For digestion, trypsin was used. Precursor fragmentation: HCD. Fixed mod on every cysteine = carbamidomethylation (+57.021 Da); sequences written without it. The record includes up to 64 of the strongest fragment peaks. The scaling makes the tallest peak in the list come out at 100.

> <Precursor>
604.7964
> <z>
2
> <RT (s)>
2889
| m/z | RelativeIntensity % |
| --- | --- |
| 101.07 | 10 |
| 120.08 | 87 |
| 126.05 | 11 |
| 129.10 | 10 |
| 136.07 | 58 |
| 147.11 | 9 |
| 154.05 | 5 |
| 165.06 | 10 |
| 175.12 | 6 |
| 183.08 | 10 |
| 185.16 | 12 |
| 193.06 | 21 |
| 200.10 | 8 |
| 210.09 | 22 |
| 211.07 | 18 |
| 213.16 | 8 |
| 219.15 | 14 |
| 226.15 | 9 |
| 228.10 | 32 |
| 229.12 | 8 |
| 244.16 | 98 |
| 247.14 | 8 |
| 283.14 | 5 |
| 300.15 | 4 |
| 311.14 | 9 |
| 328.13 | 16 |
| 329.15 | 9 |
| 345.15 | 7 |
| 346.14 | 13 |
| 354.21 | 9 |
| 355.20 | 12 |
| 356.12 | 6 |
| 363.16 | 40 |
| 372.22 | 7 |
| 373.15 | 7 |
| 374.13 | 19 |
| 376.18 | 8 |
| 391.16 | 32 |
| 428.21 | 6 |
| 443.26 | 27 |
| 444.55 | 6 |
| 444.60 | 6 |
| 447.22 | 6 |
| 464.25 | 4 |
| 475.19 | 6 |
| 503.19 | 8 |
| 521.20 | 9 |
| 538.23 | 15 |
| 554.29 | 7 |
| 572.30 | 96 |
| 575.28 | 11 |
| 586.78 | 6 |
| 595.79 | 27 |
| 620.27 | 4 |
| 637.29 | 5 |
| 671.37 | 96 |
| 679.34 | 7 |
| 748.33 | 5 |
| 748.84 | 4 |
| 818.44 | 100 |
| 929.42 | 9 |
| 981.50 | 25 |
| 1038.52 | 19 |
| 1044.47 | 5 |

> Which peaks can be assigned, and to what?
| m/z | ion |
|---|---|
| 101.07 | immonium Q |
| 120.08 | immonium F |
| 129.10 | y(1)-18 |
| 136.07 | immonium Y |
| 147.11 | y(1) |
| 200.10 | a(2) |
| 210.09 | b(2)-18 |
| 211.07 | b(2)-17 |
| 219.15 | internal FV-28 |
| 226.15 | y(2)-18 |
| 228.10 | b(2) |
| 229.12 | internal VE |
| 244.16 | y(2) |
| 247.14 | internal FV |
| 283.14 | internal YF-28 |
| 300.15 | internal VEA |
| 311.14 | internal YF |
| 329.15 | internal EAQ |
| 354.21 | y(3)-18 |
| 355.20 | y(3)-17 |
| 363.16 | a(3) |
| 372.22 | y(3) |
| 373.15 | b(3)-18 |
| 374.13 | b(3)-17 |
| 376.18 | internal FVE |
| 391.16 | b(3) |
| 428.21 | internal VEAQ |
| 443.26 | y(4) |
| 447.22 | internal FVEA |
| 521.20 | b(4)-17 |
| 538.23 | b(4) |
| 554.29 | y(5)-18 |
| 572.30 | y(5) |
| 595.79 | precursor-18^2 |
| 620.27 | b(5)-17 |
| 637.29 | b(5) |
| 671.37 | y(6) |
| 748.33 | b(6)-18 |
| 818.44 | y(7) |
| 981.50 | y(8) |
| 1038.52 | y(9) |
| 1044.47 | b(9)-18 |

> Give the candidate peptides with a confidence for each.
[Acetyl]-QGYFVEAQPK (prob. 99%)